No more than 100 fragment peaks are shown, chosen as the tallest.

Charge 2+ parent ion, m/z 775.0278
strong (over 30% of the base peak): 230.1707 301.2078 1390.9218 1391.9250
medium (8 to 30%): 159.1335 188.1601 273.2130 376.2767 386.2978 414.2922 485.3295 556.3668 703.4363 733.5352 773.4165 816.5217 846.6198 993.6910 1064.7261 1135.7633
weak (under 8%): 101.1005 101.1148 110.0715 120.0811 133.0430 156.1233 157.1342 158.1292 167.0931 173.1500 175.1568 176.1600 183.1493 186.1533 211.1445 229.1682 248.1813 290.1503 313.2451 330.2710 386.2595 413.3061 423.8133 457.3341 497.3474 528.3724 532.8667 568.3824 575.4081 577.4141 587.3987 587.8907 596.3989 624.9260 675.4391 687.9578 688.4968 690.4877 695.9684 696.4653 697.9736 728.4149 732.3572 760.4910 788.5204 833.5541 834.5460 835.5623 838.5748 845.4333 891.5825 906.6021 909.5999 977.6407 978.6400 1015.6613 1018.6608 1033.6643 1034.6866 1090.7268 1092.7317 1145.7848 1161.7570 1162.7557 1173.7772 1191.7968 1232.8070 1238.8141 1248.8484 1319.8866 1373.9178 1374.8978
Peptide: [+229.1629]-ALAAFLK[+229.1629]K[+229.1629]
Estimated confidence: 0.99
Calculated monoisotopic mass: 1548.0372 Da | Precursor mass error: +2.5 ppm | Share of listed intensity explained: 60% | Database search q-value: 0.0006 | Source protein: Small ribosomal subunit protein eS19 (Rps19, Q9CZX8) | Position in protein: 17-24 | Order not fixed by the main ion series: none
Ions assigned: 230.1707 -> cleaved tag, 301.2078 -> b1, 414.2922 -> b2, 556.3668 -> b4, 273.2130 -> a1, 485.3295 -> b3, 376.2767 -> y1, 703.4363 -> b5, 733.5352 -> y2, 993.6910 -> y4, 1064.7261 -> y5, 846.6198 -> y3, 1135.7633 -> y6, 816.5217 -> b6, 386.2978 -> a2, 1248.8484 -> y7, 457.3341 -> a3, 1173.7772 -> b7, 675.4391 -> a5, 120.0811 -> immonium F, 528.3724 -> a4, 624.9260 -> y7^2+, 532.8667 -> y5^2+, 568.3824 -> y6^2+, 788.5204 -> a6, 497.3474 -> y4^2+, 587.3987 -> b7^2+, 1145.7848 -> a7, 290.1503 -> int AAF

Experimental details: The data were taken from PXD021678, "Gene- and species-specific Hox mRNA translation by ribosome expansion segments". Derived from Mus musculus. Conditions of this sample: strain: C3H/10T1/2; material: cell lysate; extract: 4xS1m aptamer RNA pulldown, RNase A eluate. Proteins were subjected to digestion with trypsin. How were the spectra acquired? On LTQ Orbitrap Elite, using HCD.